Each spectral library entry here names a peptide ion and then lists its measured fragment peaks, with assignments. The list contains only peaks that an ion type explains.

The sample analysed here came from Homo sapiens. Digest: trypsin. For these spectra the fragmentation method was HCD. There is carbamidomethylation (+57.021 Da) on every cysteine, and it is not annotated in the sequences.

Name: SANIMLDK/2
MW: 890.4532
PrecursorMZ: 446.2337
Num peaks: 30
104.053 7 immonium M
129.102 20 y1-H2O
130.086 17 y1-NH3
131.081 100 a2
141.066 2 b2-H2O
147.113 30 y1
159.076 35 b2
186.087 6 AN internal
200.139 39 NI-CO internal
201.123 3 LD-CO internal
217.137 10 IM-CO internal
228.134 23 NI internal
229.117 2 LD internal
244.130 5 y2-H2O
245.133 9 IM internal
262.139 35 y2
273.119 12 b3
299.170 3 ANI internal
357.214 2 y3-H2O
358.211 3 a4
359.174 14 NIM internal
360.157 6 MLD internal
375.224 27 y3
386.204 3 b4
506.264 39 y4
619.348 15 y5
716.365 10 y6-NH3
733.391 33 y6
787.402 4 y7-NH3
804.428 5 y7
Match probability: 99%

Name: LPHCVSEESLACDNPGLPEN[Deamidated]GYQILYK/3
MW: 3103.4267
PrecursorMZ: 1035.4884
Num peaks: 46
110.071 5 immonium H
129.102 5 y1-H2O
133.043 5 immonium C(cam)
136.075 6 immonium Y
147.113 10 y1
155.082 20 PG internal
199.108 8 PE-CO internal
212.103 7 NP internal
227.103 16 PE internal
232.075 7 AC internal
235.119 6 PH internal
259.092 8 EE internal
268.165 13 PGL internal
276.065 12 CD internal
298.097 6 HC internal
310.177 15 y2
347.103 6 ACD internal
348.203 6 b3
390.108 13 CDN internal
397.166 4 HCV internal
399.151 5 PEN[Deamidated]G internal
423.260 12 y3
461.145 6 ACDN internal
464.178 7 N[Deamidated]GYQ internal
494.219 5 PHCV internal
536.345 7 y4
562.215 5 PEN[Deamidated]GY internal
607.301 8 b5
613.308 9 y10 2+
613.810 10 y10 2+ isotope
664.406 6 y5
690.274 12 PEN[Deamidated]GYQ internal
746.890 5 y13 2+
823.382 6 b7
884.489 15 y7
952.418 10 b8
999.515 29 y8
1021.443 11 b9-H2O
1039.452 16 b9
1128.563 8 y9
1134.528 8 b10-H2O
1152.534 10 b10
1223.571 20 b11
1225.610 100 y10
1492.769 10 y13
1612.672 12 b14
Match probability: 90%